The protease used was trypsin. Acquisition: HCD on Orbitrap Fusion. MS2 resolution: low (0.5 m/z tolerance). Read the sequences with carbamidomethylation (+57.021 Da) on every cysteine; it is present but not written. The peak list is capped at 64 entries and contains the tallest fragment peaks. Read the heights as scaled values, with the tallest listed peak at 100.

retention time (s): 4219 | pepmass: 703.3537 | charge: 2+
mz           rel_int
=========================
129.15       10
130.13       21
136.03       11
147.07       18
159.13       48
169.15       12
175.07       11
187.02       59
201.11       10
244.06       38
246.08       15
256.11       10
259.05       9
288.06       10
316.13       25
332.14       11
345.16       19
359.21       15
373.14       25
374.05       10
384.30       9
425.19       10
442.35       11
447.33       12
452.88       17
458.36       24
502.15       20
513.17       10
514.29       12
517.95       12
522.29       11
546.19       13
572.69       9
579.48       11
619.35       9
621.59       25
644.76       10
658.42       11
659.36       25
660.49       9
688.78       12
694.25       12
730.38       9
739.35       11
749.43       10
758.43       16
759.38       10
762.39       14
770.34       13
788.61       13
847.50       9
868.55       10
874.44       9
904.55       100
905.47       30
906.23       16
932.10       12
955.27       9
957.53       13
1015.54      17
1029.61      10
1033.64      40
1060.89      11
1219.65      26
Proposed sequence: DAGEEPWYVLVK
Assignment confidence: confident, 99%
Molecular formula: C66H96N14O20
Calculated monoisotopic mass: 1404.6925 Da
Share of listed intensity explained: 46%
Bond coverage: 8 of 11
Stretches of unproven order: D1-A2, P6-Y8
Peak annotations: [(129.15, "y1-H2O"), (136.03, "immonium Y"), (147.07, "y1"), (187.02, "b2"), (244.06, "b3"), (246.08, "y2"), (345.16, "a4"), (359.21, "y3"), (373.14, "b4"), (452.88, "y7++"), (458.36, "y4"), (502.15, "b5"), (694.25, "prec-H2O++"), (904.55, "y7"), (905.47, "y7 13C"), (1015.54, "y8-H2O"), (1033.64, "y8"), (1219.65, "y10")]